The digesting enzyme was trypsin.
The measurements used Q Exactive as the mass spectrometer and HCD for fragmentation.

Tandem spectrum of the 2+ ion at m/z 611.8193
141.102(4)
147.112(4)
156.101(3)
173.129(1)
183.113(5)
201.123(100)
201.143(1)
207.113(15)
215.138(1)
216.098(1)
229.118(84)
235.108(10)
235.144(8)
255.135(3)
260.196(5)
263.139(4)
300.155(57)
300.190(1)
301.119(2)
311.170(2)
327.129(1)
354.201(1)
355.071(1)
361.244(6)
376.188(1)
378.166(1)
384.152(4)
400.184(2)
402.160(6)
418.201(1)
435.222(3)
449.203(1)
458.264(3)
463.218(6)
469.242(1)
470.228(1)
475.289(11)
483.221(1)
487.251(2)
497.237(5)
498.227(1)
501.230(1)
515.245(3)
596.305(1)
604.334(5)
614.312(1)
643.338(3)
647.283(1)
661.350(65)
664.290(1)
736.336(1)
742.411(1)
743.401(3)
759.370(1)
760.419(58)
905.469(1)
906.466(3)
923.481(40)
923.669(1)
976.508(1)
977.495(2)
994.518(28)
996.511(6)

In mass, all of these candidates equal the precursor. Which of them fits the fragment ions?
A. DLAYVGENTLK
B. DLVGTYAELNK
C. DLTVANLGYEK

The answer is A.

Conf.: 0.99
Identified fragments:
147.112  y1 +K
260.196  y2 +L
361.244  y3 +T
475.289  y4 +N
604.334  y5 +E
661.350  y6 +G
760.419  y7 +V
923.481  y8 +Y
994.518  y9 +A
229.118  b2 +DL
300.155  b3 +A
463.218  b4 +Y
458.264  y4-NH3
643.338  y6-H2O
742.411  y7-H2O
905.469  y8-H2O
976.508  y9-H2O
977.495  y9-NH3
201.123  a2
435.222  a4
207.113  internal-AY-CO
215.138  internal-TL
216.098  internal-NT
235.108  internal-AY
235.144  internal-YV-CO
263.139  internal-YV
400.184  internal-VGEN
402.160  internal-GENT
449.203  internal-YVGE